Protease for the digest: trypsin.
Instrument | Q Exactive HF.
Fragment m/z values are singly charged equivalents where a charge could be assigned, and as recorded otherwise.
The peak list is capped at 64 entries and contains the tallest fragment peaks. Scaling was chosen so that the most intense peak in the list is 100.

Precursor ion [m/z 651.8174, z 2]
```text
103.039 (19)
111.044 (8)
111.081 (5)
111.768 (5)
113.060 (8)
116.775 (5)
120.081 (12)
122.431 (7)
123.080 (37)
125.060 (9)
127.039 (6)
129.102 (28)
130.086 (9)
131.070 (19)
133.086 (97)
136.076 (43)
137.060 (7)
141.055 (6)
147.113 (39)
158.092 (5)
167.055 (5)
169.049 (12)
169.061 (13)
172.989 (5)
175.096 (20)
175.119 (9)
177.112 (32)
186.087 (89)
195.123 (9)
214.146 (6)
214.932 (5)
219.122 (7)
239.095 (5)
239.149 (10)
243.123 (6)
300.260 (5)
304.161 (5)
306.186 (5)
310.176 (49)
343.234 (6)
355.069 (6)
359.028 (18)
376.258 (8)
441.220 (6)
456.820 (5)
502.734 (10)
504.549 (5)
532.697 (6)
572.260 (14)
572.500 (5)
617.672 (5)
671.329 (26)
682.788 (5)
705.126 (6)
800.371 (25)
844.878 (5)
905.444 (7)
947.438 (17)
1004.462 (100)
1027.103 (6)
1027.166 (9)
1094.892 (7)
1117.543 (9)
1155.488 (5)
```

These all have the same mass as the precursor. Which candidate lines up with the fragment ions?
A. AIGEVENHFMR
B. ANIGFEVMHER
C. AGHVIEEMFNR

B, that is, ANIGFEVMHER. The number of matched b and y ions is 1 for A, 11 for B and 2 for C.

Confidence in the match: 99%
Assigned peaks:
175.12 y1
304.16 y2
441.22 y3
572.26 y4
671.33 y5
800.37 y6
947.44 y7
1004.46 y8
502.73 y8++
1117.54 y9
186.09 b2
169.06 b2-NH3
158.09 a2
120.08 imm(F)